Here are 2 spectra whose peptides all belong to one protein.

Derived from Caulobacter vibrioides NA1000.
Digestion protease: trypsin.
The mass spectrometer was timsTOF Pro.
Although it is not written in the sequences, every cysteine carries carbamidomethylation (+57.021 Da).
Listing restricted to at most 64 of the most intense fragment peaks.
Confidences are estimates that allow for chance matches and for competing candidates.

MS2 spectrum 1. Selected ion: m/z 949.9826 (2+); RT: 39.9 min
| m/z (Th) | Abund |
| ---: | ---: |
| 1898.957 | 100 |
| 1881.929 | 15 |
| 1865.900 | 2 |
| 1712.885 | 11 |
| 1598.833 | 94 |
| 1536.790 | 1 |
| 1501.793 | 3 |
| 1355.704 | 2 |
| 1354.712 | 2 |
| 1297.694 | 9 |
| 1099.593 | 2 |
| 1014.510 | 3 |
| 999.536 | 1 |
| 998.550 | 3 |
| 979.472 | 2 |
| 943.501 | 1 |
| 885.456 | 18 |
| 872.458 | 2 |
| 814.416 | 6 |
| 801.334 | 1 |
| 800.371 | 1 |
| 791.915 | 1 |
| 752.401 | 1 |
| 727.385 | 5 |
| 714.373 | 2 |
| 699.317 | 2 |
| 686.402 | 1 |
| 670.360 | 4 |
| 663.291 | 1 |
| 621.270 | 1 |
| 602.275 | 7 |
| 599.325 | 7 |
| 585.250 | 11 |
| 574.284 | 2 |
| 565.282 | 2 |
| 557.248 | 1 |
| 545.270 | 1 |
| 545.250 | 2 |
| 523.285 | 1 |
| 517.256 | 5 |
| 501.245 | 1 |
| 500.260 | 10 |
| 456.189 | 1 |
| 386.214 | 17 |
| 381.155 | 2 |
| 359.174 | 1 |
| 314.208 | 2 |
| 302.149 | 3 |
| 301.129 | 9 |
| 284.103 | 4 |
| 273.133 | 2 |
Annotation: y3 +PNR at 386.214, y4 +N at 500.260, y5 +V at 599.325, y6 +A at 670.360, y7 +G at 727.385, y8 +S at 814.416, y9 +A at 885.456, y10 +L at 998.550, y11 +T at 1099.593, y13 +PT at 1297.694, y14 +G at 1354.712, y15 +F at 1501.793, y16 +P at 1598.833, y17 +N at 1712.885, b2 +WN at 301.129, b4 +PF at 545.250, b5 +G at 602.275, b6 +P at 699.317, b7 +T at 800.371, b9 +TL at 1014.510, b2-NH3 at 284.103, b3-NH3 at 381.155, b5-NH3 at 585.250, a2 at 273.133, a4 at 517.256, precursor at 1898.957, internal PFG at 302.149, internal NPF at 359.174, y14+i at 1355.704
Sequences that fit:
1. WNPFGPTTLASGAVNPNR (prob. 99%)

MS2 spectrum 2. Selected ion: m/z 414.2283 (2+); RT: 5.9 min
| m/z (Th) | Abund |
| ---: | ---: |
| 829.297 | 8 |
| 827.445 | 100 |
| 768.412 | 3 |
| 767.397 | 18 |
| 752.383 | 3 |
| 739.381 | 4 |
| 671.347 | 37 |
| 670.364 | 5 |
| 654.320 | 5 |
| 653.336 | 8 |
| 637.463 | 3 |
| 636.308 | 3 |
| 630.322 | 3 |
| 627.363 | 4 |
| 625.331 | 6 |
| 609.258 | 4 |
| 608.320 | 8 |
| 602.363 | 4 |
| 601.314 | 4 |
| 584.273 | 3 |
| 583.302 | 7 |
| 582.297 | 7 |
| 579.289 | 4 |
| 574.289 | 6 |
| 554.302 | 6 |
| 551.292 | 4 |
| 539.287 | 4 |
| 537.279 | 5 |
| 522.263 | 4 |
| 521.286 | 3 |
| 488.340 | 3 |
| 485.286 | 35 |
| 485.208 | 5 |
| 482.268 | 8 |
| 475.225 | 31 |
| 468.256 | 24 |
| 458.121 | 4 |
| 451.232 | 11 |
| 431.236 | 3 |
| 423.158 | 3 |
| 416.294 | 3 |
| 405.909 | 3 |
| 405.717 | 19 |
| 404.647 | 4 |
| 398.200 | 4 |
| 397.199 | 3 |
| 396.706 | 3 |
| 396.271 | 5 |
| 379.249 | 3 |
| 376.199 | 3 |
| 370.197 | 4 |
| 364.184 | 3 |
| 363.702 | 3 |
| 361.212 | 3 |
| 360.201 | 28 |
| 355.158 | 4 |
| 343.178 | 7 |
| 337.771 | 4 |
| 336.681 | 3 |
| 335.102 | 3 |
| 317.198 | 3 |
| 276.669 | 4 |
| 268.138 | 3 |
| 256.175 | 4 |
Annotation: y4 at 360.201, y5 +D at 475.225, y6 +V at 574.289, y7 +P at 671.347, b4 at 468.256, b5 +A at 539.287, b7 +GG at 653.336, y7-NH3 at 654.320, b4-NH3 at 451.232, b5-H2O at 521.286, b5-NH3 at 522.263, b6-NH3 at 579.289, b7-NH3 at 636.308, precursor-NH3^2 at 405.717, precursor at 827.445
Sequences that fit:
1. RPVDAGGR (prob. 99%)

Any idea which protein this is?
TonB-dependent outer membrane receptor (CCNA_01034, A0A0H3C8G9).

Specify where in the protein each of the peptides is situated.
WNPFGPTTLASGAVNPNR (489-506), RPVDAGGR (526-533).

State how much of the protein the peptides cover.
26 of 1094 residues, which is 2%.